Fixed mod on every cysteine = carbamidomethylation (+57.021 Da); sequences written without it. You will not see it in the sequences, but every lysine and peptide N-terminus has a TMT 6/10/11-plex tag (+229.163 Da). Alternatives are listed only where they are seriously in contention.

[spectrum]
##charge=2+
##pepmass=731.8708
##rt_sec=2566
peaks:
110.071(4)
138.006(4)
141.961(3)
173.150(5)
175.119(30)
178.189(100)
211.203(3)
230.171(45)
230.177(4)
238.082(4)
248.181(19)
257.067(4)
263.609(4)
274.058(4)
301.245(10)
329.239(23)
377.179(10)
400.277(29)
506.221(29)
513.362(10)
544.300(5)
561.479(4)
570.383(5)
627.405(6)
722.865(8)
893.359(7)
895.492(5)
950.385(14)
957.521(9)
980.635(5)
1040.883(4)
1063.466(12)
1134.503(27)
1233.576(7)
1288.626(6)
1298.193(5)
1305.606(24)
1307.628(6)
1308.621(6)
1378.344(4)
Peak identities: y1+ (175.119), y3+ (377.179), y4+ (506.221), y8+ (893.359), y9+ (950.385), y10+ (1063.466), y11+ (1134.503), b1+ (329.239), b2+ (400.277), b3+ (513.362), b4+ (570.383), b5+ (627.405), b8+ (957.521), b11+ (1288.626), a1+ (301.245), precursor-H2O++ (722.865), whole tag (230.171)
Match: VAIGGQSDESDR [very strong]
Mods: only the fixed ones; Calculated monoisotopic mass: 1461.7262 Da; Bonds covered: 8 of 11; Protein: Aldehyde dehydrogenase family 3 member B1 (ALDH3B1, P43353); Protein positions: 303-314; Taxon: Homo sapiens; Measured neutral mass: 1461.727 Da; Order taken from the database: Q6-D8, S10-D11

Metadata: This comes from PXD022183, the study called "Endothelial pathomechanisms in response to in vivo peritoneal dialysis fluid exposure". Sample species: Homo sapiens. Digestion: trypsin. Tandem mass spectra were obtained on Q Exactive by means of HCD fragmentation.